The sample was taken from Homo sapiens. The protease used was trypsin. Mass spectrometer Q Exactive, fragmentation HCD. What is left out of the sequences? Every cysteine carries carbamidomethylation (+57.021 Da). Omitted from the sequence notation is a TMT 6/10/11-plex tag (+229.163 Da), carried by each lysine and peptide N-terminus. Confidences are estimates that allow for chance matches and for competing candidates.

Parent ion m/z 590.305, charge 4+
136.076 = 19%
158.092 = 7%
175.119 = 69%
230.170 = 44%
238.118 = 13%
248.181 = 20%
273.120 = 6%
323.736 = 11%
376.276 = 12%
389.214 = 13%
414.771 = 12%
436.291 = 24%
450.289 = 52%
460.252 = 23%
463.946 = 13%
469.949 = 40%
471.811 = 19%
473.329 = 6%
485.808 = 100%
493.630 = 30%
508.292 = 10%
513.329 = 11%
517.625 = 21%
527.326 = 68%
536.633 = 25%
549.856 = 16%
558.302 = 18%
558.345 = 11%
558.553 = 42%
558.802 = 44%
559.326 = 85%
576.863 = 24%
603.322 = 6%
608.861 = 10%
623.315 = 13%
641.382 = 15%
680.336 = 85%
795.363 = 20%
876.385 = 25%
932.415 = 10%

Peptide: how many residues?
Peptide length = 18 residues.

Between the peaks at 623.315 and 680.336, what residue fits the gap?
The residue matching the gap of 57.021 is glycine (G), residue mass 57.021.

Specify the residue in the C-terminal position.
Residue: arginine (R).

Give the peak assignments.
175.12 y1 +R, 389.21 y3 +VD, 460.25 y4 +A, 623.32 y5 +Y, 680.34 y6 +G, 795.36 y7 +D, 414.77 b4++, 450.29 b5++ +A, 485.81 b6++ +A, 559.33 b7++ +M[Oxidation], 608.86 b8++ +V, 158.09 y1-NH3, 273.12 y2-NH3, 136.08 Imm-Y, 230.17 intact tag

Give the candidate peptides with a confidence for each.
  SKPGAAM[Oxidation]VEM[Oxidation]ADGYAVDR [good, 90%]

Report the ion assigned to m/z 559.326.
m/z 559.326 is assigned as b7++, that is, the first 7 residues (SKPGAAM), charge 2+.

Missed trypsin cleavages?
Missed sites: 0.

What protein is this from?
Heterogeneous nuclear ribonucleoprotein L (HNRNPL, P14866), residues 417 to 434.

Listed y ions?
y1, y3, y4, y5, y6 and y7.